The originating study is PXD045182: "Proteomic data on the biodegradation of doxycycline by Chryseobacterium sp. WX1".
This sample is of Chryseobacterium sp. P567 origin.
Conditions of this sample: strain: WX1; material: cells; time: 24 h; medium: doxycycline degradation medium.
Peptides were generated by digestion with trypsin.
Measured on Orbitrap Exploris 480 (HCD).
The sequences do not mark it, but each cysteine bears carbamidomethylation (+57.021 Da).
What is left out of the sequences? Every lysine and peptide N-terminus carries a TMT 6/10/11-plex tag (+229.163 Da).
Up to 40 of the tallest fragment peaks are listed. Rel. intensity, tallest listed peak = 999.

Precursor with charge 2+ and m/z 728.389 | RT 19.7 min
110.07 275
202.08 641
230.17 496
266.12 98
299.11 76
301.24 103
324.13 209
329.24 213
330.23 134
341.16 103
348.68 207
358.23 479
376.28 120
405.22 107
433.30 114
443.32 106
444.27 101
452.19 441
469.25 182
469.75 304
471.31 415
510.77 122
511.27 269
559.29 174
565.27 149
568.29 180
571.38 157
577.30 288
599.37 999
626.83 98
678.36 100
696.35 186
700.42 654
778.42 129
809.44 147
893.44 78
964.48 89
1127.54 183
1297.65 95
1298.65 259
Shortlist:
#1 VYADESEGK (prob. 90%)
Formula: C58[13C]8H104N12[15N]2O22
Monoisotopic mass: 1454.7659 Da
Matched intensity: 18%
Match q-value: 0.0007
Neutral mass: 1454.763 Da
Residues the ladder does not order: E5-E7
Peak identities: 376.28: y1, 433.30: y2, 778.42: y5, 893.44: y6, 964.48: y7, 1127.54: y8, 329.24: b1, 678.36: b4, 301.24: a1, 230.17: cleaved tag